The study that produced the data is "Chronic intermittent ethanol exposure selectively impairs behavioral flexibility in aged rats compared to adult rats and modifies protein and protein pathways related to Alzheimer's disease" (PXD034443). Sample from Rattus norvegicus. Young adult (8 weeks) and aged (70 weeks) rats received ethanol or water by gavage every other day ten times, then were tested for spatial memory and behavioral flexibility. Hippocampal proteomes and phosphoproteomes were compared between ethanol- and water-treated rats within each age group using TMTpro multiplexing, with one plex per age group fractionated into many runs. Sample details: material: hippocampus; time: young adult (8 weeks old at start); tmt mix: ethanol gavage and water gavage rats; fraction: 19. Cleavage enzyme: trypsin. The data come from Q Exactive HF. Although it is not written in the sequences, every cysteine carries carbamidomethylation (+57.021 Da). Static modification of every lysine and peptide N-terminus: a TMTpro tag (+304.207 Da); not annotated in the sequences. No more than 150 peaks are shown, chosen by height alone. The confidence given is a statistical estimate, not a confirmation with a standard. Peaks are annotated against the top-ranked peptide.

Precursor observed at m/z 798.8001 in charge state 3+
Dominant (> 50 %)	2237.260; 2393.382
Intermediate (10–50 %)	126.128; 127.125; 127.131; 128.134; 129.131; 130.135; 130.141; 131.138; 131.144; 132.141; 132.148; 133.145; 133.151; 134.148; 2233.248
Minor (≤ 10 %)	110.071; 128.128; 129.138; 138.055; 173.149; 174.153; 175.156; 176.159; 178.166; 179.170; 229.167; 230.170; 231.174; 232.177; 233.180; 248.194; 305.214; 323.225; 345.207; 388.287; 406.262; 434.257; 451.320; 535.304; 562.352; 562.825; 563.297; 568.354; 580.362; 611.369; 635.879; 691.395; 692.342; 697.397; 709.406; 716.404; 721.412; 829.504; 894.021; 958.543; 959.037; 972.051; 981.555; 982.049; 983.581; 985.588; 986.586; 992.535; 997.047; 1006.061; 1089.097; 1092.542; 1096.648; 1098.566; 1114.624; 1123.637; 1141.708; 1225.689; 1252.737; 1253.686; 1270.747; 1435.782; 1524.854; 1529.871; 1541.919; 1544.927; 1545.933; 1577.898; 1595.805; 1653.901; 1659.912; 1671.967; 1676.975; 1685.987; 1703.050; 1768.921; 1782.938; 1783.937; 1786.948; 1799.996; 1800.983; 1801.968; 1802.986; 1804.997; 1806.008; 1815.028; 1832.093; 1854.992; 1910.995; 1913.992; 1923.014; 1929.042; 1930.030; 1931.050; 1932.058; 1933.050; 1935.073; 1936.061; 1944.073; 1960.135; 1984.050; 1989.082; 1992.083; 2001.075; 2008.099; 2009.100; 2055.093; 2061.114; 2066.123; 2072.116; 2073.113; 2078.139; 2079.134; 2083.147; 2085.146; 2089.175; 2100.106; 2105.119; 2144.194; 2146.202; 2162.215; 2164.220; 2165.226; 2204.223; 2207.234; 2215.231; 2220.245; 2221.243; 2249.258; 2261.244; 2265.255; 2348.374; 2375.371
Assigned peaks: 126.128 tag reporter | 127.125 tag reporter | 127.131 tag reporter | 128.128 tag reporter | 128.134 tag reporter | 129.131 tag reporter | 129.138 tag reporter | 130.135 tag reporter | 130.141 tag reporter | 131.138 tag reporter | 131.144 tag reporter | 132.141 tag reporter | 132.148 tag reporter | 133.145 tag reporter | 133.151 tag reporter | 134.148 tag reporter | 305.214 tag ion | 406.262 a1 | 434.257 b1 | 451.320 y1 | 535.304 a2 | 562.352 y2-H2O | 562.825 b4++ | 563.297 b2 | 568.354 y6+++ | 580.362 y2 | 611.369 y7+++ | 635.879 y5++ | 691.395 y3-H2O | 692.342 b3 | 709.406 y3 | 1141.708 y4 | 1225.689 a5 | 1252.737 y5-H2O | 1253.686 b5 | 1270.747 y5 | 1685.987 b6 | 1703.050 y6 | 1815.028 b7 | 1832.093 y7 | 1944.073 b8
Interpretation: EEEKEKEEK (0.90)
PTMs: only the fixed ones
Molecular formula: C80[13C]28H180N16[15N]8O34
Monoisotopic mass: 2393.3796 Da
Matched intensity: 44%
Backbone bonds with an ion: 8 of 8